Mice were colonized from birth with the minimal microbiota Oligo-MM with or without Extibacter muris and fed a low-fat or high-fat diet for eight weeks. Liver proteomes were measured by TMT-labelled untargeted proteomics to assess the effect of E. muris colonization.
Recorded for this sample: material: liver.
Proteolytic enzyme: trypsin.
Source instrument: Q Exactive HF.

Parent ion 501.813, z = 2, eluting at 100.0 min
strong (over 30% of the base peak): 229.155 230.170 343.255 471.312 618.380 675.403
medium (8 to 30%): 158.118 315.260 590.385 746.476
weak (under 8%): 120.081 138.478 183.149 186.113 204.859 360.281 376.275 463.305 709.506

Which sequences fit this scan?
[TMT6plex]-IQFGVPL (95%)

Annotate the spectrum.
immonium F (120.081) | y2 (229.155) | whole tag (230.170) | a1 (315.260) | b1 (343.255) | b2 (471.312) | a3 (590.385) | b3 (618.380) | b4 (675.403)

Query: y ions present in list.
y2.